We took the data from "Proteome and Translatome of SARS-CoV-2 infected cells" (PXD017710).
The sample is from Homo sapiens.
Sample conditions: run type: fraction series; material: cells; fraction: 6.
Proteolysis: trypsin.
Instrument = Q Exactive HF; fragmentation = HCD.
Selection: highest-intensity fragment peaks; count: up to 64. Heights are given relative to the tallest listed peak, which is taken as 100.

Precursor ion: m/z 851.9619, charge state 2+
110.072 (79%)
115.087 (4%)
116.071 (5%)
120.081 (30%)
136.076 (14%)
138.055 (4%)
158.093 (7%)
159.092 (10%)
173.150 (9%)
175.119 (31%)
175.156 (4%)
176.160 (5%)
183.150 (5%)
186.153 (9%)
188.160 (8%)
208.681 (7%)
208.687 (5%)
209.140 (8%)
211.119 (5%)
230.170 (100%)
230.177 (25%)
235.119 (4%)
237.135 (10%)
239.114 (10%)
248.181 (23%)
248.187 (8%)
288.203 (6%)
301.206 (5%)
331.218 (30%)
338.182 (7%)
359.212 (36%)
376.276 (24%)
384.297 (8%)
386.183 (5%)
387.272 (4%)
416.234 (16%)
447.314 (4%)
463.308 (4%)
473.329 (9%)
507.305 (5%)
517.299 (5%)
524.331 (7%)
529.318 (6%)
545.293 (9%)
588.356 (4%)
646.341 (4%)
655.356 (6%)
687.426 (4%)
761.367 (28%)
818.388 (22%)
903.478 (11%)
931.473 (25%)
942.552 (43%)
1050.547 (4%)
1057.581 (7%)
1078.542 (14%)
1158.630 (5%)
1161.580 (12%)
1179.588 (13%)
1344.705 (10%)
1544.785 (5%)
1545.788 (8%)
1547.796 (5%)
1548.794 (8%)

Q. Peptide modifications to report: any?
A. Yes. On the peptide: a TMT 6/10/11-plex tag on the N-terminus.

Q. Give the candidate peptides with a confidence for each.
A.
1) [+229.1629]-EWTDGLFTHVLR (99%)

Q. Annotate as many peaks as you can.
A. imm H = 110.072 | imm F = 120.081 | y1-NH3 = 158.093 | imm W = 159.092 | y1 = 175.119 | int HV-CO = 209.140 | int TH-CO = 211.119 | tag ion = 230.170 | int HV = 237.135 | int TH = 239.114 | y2 = 288.203 | a1 = 331.218 | int THV = 338.182 | b1 = 359.212 | int FTH = 386.183 | y3 = 387.272 | y4-NH3 = 507.305 | a2 = 517.299 | y4 = 524.331 | b2 = 545.293 | b3 = 646.341 | b4 = 761.367 | b5 = 818.388 | a6 = 903.478 | b6 = 931.473 | y8 = 942.552 | a7 = 1050.547 | y9 = 1057.581 | b7 = 1078.542 | y10 = 1158.630 | b8-H2O = 1161.580 | b8 = 1179.588 | y11 = 1344.705